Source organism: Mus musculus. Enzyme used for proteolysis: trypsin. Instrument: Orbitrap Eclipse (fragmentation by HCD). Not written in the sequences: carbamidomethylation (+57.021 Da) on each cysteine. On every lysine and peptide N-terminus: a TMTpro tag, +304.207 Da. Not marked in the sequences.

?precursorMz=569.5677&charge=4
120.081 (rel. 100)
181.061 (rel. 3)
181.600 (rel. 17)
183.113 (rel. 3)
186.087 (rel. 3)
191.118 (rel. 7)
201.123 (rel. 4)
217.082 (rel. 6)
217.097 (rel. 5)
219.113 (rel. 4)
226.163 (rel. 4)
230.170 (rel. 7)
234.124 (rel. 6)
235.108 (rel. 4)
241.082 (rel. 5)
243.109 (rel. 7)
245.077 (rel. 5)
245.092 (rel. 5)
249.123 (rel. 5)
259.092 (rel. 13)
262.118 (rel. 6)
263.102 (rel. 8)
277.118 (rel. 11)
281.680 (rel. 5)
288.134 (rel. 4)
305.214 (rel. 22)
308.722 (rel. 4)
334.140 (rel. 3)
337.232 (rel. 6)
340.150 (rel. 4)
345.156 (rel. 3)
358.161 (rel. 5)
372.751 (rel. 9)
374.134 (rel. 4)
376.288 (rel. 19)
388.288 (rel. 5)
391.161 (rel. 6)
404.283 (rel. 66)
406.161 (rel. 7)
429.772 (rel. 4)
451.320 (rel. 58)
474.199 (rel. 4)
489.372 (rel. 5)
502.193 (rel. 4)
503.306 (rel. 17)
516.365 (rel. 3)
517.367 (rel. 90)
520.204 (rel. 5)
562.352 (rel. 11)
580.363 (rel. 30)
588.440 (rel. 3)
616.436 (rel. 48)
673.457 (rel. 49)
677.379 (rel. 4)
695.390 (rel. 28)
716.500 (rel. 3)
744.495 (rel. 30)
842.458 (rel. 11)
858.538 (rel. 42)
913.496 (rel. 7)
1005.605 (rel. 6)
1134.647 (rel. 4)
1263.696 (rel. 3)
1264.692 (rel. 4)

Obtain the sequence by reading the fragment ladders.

At charge 4+, a precursor m/z of 569.5677 gives a neutral mass of 2274.242 Da.

y series | from C-terminus | start H2O + H+ (19.018):
y1 451.320: +432.302 = K(+304.21)
y2 580.363: +129.043 = E
y3 695.390: +115.027 = D
y4 842.458: +147.068 = F
y5 913.496: +71.038 = A
Delta mass, final y ion to intact peptide (MH+): 1361.75 = a gap that this step does not resolve

b series read N-terminus first; origin at a proton (1.007):
b1 404.283: +403.276 = V with the terminal +304.21
b2 517.367: +113.084 = L/I
b3 616.436: +99.069 = V
b4 673.457: +57.021 = G
b5 744.495: +71.038 = A
b6 858.538: +114.043 = N
b7 1005.605: +147.067 = F
b8 1134.647: +129.042 = E
b9 1263.696: +129.049 = E

Given the precursor mass, the b ion at 1263.696 and the y ion at 913.496 break bonds that are 99.06 apart: V

The peptide assignment is VLVGANFEEVAFDEK, for which the calculated mass is 2274.239 Da. Caveat: nothing in these steps tells L from I.

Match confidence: near certain, 99%
Peak assignments: 120.081 [Imm-F] | 517.367 [b2] | 404.283 [b1] | 451.320 [y1] | 673.457 [b4] | 616.436 [b3] | 858.538 [b6] | 744.495 [b5] | 580.363 [y2] | 695.390 [y3] | 305.214 [whole tag] | 376.288 [a1] | 259.092 [EE internal] | 277.118 [FE internal] | 842.458 [y4] | 562.352 [y2-H2O] | 263.102 [FD internal] | 406.161 [FEE internal] | 191.118 [AF-CO internal] | 913.496 [y5] | 243.109 [GAN internal] | 262.118 [NF internal] | 391.161 [NFE internal] | 217.082 [DE-CO internal] | 234.124 [NF-CO internal] | 1005.605 [b7] | 281.680 [y2-H2O++] | 520.204 [NFEE internal] | 245.077 [DE internal] | 241.082 [EE-H2O internal] | 489.372 [a2] | 358.161 [EEV internal] | 249.123 [FE-CO internal] | 340.150 [EEV-H2O internal] | 235.108 [FD-CO internal] | 677.379 [y3-H2O] | 1134.647 [b8] | 1264.692 [b9 iso1] | 226.163 [y1++] | 219.113 [AF internal] | 186.087 [AN internal] | 334.140 [AFD internal] | 588.440 [a3] | 716.500 [a5] | 1263.696 [b9]